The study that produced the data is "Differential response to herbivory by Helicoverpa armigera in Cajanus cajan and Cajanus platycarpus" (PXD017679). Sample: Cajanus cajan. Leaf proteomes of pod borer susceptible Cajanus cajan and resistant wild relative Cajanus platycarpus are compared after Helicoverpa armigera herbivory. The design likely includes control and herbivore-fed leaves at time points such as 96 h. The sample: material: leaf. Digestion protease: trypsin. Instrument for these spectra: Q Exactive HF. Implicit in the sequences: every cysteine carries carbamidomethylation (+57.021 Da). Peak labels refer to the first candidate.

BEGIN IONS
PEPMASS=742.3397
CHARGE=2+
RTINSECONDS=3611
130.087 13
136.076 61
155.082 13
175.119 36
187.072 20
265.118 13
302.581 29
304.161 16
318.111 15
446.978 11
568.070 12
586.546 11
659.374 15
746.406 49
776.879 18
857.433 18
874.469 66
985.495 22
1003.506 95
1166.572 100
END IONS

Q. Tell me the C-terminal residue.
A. Arginine (R)

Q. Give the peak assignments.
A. y1+ = 175.119, y2+ = 304.161, y5+ = 659.374, y6+ = 746.406, y7+ = 874.469, y8+ = 1003.506, y9+ = 1166.572, b2+ = 187.072, b3+ = 318.111, y7-NH3+ = 857.433, y8-H2O+ = 985.495, Imm-Y = 136.076

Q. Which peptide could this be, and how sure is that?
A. {"DAMYEQSELIER": 0.99}